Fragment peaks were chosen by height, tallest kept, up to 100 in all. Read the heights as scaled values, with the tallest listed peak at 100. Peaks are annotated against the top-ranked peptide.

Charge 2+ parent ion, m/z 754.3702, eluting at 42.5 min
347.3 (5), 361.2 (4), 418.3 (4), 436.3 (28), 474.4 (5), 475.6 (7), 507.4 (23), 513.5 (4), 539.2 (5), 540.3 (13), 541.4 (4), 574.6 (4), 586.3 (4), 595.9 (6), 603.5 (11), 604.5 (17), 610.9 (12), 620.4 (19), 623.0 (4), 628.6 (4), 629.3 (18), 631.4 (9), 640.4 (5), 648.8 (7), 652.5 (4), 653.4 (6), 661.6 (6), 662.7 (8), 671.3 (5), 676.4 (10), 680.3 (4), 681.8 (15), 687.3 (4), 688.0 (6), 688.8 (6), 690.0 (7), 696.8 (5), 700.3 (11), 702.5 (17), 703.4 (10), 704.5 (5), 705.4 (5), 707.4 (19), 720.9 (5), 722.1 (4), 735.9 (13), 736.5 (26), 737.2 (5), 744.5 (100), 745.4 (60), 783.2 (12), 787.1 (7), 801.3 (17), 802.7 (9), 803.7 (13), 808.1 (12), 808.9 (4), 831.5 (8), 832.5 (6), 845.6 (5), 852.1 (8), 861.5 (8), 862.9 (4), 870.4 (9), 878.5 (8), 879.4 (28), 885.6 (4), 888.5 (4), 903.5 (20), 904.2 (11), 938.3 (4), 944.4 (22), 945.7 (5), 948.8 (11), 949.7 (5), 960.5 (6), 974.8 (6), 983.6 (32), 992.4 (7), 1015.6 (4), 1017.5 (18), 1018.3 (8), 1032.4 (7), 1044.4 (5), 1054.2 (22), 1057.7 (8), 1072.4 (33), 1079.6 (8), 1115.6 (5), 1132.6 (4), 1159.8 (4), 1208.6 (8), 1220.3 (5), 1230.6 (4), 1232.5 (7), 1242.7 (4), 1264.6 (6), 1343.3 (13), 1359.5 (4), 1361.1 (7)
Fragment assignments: b11+ at 1072.4 | b10-H2O+ at 983.6 | y3+ at 436.3 | y8+ at 879.4 | y4+ at 507.4 | y6+ at 707.4 | y5+ at 620.4 | b6+ at 629.3 | b8+ at 801.3 | y10++ at 540.3 | y7+ at 808.1 | b8-H2O+ at 783.2 | b7+ at 700.3 | b9-H2O+ at 870.4 | y8-H2O+ at 861.5 | y11+ at 1208.6 | y10+ at 1079.6 | b12+ at 1232.5 | y9+ at 992.4 | b9+ at 888.5
Leading candidate: DALESLATSIAC[Carbamidomethyl]EK
Certainty: near certain, 99%
Runners-up: -
Formula: C62H106N16O25S
Calculated mass: 1506.7236 Da
Share of listed intensity explained: 30%
Source protein: HTH-type transcriptional regulator McbR (mcbR_4, A0A136WC12)
Location: 94-107
Organism: Anaerotignum neopropionicum
Neutral mass: 1506.726 Da
Residues whose order the peaks leave open: D1-L3, E13-K14

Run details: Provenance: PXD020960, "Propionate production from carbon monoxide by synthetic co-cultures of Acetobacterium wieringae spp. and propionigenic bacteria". Species in the dataset: Acetobacterium wieringae and Anaerotignum neopropionicum DSM 3847. Conditions of this sample: strain: Acetobacterium wieringae strain JM + Anaerotignum neopropionicum DSM 3847; material: cell pellet; treatment: carbon monoxide with 20 mM acetate; medium: basal medium with 1 mM formate, 0.1 g/L yeast extract, 20 mM acetate, CO/N2/CO2 (50:30:20) headspace; time: day 15; extract: SDS lysate, in-gel trypsin digest; fraction: gel slice 3. Digestion was done with trypsin. MS2 spectra: CID, acquired on LTQ Orbitrap. Expect fragment mass errors of up to 0.5 m/z.